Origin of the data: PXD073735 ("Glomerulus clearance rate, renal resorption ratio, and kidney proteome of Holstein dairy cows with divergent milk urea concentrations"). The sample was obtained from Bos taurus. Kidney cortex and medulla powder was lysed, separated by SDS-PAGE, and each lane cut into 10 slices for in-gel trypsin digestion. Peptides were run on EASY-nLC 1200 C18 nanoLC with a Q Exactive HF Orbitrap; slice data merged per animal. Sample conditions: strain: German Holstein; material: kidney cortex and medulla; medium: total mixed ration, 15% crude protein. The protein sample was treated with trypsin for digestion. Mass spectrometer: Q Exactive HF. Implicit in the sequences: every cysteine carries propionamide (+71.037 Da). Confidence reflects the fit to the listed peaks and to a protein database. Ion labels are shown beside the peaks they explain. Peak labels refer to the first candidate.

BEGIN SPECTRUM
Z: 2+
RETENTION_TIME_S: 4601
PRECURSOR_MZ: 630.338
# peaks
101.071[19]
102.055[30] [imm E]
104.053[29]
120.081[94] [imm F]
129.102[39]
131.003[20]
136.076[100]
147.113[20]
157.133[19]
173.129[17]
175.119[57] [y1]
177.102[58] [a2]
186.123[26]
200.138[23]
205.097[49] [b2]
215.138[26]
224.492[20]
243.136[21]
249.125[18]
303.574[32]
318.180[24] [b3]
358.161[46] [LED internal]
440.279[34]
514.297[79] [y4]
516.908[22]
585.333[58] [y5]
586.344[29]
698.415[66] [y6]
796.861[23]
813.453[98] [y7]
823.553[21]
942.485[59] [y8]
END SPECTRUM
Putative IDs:
- GFLEDLAPLER | 99%
Elemental formula: C57H90N14O18 | Share of listed intensity explained: 56% | Bonds covered: 7 of 10 | Protein: Nuclear pore complex protein Nup98-Nup96 (NUP98, E1BCV4) | Organism: Bos taurus | Precursor neutral mass: 1258.661 Da